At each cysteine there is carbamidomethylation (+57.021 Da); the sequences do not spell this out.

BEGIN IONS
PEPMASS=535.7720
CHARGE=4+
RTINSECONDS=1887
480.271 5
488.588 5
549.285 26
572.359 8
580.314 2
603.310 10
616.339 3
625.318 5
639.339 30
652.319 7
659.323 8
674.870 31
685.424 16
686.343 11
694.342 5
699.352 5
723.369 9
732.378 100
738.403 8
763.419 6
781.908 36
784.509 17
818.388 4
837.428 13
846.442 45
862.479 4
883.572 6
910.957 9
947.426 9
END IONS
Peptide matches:
1. TFAEEVN[+0.9840]AAFRDAAEKELK - 90%
Modifications: deamidation on N7
Molecular formula: C94H146N24O33
Error: +4.9 ppm
Explained intensity: 63%
Bonds covered: 6 of 18
Assigned peaks: 732.378 (y13++), 846.442 (y15++), 781.908 (y14++), 674.870 (y12++), 639.339 (y11++), 837.428 (y15-H2O++), 723.369 (y13-H2O++), 910.957 (y16++), 488.588 (y13+++)

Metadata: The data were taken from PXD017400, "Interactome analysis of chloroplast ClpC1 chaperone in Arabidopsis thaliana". This sample is of Arabidopsis thaliana origin. The proteins underwent trypsin digestion. Mass spectrometer: Q Exactive.